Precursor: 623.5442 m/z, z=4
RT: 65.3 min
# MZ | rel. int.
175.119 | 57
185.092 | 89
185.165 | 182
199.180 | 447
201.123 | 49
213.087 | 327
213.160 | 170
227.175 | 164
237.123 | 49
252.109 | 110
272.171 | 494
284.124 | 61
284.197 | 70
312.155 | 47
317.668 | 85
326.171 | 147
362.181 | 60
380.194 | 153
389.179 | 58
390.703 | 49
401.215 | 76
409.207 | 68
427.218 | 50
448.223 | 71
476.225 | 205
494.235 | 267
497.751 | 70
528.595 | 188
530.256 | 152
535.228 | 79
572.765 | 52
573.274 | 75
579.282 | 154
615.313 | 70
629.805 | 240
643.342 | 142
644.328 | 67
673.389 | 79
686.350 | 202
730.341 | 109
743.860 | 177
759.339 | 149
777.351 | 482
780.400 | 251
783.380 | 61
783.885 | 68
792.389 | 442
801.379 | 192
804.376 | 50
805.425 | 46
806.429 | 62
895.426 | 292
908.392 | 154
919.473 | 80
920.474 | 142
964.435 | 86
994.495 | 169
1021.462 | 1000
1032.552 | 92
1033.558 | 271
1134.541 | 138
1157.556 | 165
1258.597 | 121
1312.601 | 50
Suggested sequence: ELHNPADMPDLTYVDHIEEPR
ID confidence: 0.99
Modifications: none | Error: -0.3 ppm | Share of listed intensity explained: 59% | Cleavages seen: 16 of 20 | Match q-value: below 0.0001
Fragment matches:
  272.171 y2
  777.351 b7
  792.389 y13^2
  213.087 internal PD
  895.426 y7
  494.235 b4
  780.400 y6
  629.805 y10^2
  476.225 b4-H2O
  686.350 y11^2
  528.595 y13^3
  743.860 y12^2
  994.495 y8
  1157.556 y9
  908.392 b8
  579.282 y9^2
  380.194 b3
  530.256 y4
  759.339 b7-H2O
  326.171 internal PDL
  643.342 y5
  1258.597 y10
  252.109 internal HN
  185.092 internal PD-CO
  401.215 y3
  573.274 b5-H2O
  497.751 y8^2
  783.885 y13-H2O^2 M+1
  783.380 y13-H2O^2
  284.124 internal PAD
  362.181 b3-H2O
  389.179 b7^2
  175.119 y1
  427.218 internal PDLT
  390.703 y6^2

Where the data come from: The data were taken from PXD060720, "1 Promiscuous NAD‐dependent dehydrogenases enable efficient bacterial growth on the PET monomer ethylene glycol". The sample analysed here came from Paracoccus denitrificans SD1. Experimental condition: material: cells. Proteins were cut into peptides with trypsin. Spectra were acquired by HCD fragmentation; the instrument was Orbitrap Exploris 480.